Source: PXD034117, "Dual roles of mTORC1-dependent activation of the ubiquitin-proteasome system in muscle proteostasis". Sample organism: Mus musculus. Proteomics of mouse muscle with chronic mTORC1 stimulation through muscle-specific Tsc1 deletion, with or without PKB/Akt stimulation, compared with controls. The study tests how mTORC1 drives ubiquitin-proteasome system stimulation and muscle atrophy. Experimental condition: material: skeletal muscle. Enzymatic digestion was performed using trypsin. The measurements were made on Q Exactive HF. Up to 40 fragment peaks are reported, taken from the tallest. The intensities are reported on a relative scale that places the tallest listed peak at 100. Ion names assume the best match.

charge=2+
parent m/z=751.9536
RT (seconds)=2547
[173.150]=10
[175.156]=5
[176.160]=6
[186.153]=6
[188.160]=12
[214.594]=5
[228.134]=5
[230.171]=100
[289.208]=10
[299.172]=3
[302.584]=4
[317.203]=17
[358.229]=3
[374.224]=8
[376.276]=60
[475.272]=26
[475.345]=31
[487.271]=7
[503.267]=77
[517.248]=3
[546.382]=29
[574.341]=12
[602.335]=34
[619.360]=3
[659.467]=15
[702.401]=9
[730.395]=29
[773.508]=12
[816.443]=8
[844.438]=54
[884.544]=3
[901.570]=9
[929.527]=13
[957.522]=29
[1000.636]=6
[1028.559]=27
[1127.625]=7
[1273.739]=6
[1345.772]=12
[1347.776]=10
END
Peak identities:
| m/z | ion |
|---|---|
| 376.276 | y1 +K[+229.1629] |
| 475.345 | y2 +V |
| 546.382 | y3 +A |
| 659.467 | y4 +L |
| 773.508 | y5 +N |
| 901.570 | y6 +Q |
| 1000.636 | y7 +V |
| 317.203 | b1 +[+229.1629]-S |
| 374.224 | b2 +G |
| 503.267 | b3 +E |
| 602.335 | b4 +V |
| 730.395 | b5 +Q |
| 844.438 | b6 +N |
| 957.522 | b7 +L |
| 1028.559 | b8 +A |
| 1127.625 | b9 +V |
| 884.544 | y6-NH3 |
| 289.208 | a1 |
| 475.272 | a3 |
| 574.341 | a4 |
| 702.401 | a5 |
| 816.443 | a6 |
| 929.527 | a7 |
| 228.134 | int(VQ) |
| 299.172 | int(NLA) |
| 230.171 | cleaved tag |
Proposed sequence: [+229.1629]-SGEVQNLAVK[+229.1629] [confident]
Monoisotopic mass: 1501.8870 Da; Matched intensity: 87%; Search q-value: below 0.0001; Protein: Cullin-associated NEDD8-dissociated protein 2 (Cand2, Q6ZQ73); Protein positions: 61-70; Measured neutral mass: 1501.893 Da; Order not shown by the fragments: none